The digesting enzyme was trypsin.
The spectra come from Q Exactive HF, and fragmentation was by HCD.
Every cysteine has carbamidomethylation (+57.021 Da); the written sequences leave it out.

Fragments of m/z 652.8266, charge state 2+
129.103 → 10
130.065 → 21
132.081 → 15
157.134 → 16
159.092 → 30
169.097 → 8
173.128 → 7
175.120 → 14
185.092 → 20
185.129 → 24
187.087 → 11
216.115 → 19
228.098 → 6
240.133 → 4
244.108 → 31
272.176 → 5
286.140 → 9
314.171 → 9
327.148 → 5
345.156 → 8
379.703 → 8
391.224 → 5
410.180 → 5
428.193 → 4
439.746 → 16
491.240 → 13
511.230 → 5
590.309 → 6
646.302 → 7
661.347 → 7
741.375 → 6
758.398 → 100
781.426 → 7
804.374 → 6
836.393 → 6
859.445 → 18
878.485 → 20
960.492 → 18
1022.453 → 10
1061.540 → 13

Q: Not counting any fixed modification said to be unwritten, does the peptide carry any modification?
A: Negative.

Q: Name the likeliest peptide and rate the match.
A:
1) GWTTTPAVAMNR [confident, 99%]

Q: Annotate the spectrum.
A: 175.120: y1 | 491.240: y4 | 590.309: y5 | 661.347: y6 | 758.398: y7 | 379.703: y7^2 | 859.445: y8 | 960.492: y9 | 1061.540: y10 | 244.108: b2 | 345.156: b3 | 741.375: y7-17 | 327.148: b3-18 | 428.193: b4-18 | 216.115: a2 | 169.097: int(PA) | 159.092: imm W

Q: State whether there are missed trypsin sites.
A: None were missed.